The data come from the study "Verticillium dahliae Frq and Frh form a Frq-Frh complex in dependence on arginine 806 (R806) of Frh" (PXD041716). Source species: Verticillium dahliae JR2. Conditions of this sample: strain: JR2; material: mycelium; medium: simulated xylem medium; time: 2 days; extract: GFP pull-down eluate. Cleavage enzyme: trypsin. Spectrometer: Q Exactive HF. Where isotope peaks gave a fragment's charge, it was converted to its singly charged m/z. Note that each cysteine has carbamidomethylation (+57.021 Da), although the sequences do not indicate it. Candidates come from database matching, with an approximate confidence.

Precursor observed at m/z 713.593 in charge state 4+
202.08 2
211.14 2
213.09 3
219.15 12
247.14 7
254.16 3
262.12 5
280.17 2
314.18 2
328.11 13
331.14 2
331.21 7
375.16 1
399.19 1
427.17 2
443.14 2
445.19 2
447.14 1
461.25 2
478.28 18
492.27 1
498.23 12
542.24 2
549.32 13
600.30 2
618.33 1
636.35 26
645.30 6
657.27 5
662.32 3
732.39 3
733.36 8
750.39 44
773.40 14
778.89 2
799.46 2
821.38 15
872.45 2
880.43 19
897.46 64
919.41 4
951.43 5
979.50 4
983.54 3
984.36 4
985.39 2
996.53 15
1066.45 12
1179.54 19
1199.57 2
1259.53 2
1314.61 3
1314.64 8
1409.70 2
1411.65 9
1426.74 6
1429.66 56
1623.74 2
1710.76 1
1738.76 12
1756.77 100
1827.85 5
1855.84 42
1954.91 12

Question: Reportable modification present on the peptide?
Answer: No, none to report.

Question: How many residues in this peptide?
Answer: 25 residues in total.

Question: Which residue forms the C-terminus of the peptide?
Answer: Arginine, i.e. R.

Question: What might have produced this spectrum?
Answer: RPEDFKPLSEDDPDDVVFNSAFGVR, 99%

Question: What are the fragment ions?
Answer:
m/z 331.21: y3
m/z 478.28: y4
m/z 549.32: y5
m/z 636.35: y6
m/z 750.39: y7
m/z 897.46: y8
m/z 996.53: y9
m/z 254.16: b2
m/z 498.23: b4
m/z 645.30: b5
m/z 773.40: b6
m/z 983.54: b8
m/z 492.27: b8++
m/z 1314.64: b11
m/z 1429.66: b12
m/z 821.38: b14++
m/z 1756.77: b15
m/z 1855.84: b16
m/z 1954.91: b17
m/z 314.18: y3-NH3
m/z 461.25: y4-NH3
m/z 618.33: y6-H2O
m/z 733.36: y7-NH3
m/z 880.43: y8-NH3
m/z 979.50: y9-NH3
m/z 1411.65: b12-H2O
m/z 1623.74: b14-H2O
m/z 1738.76: b15-H2O
m/z 919.41: b16-H2O++
m/z 1827.85: a16
m/z 202.08: NS internal
m/z 211.14: PL internal
m/z 213.09: DP internal
m/z 219.15: VF-CO internal
m/z 247.14: VF internal
m/z 262.12: FN internal
m/z 328.11: DDP internal
m/z 443.14: DDPD internal
m/z 445.19: LSED internal
m/z 447.14: SEDD internal
m/z 542.24: PLSED internal
m/z 657.27: PLSEDD internal

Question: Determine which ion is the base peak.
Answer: The peak at m/z 1756.77 is the ion b15, which here means the first 15 residues (RPEDFKPLSEDDPDD), charge 1+.

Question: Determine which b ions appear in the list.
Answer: b2, b4, b5, b6, b8, b11, b12, b14, b15, b16 and b17.

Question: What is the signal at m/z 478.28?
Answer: m/z 478.28 corresponds to y4, i.e. the last 4 residues (FGVR), charge 1+.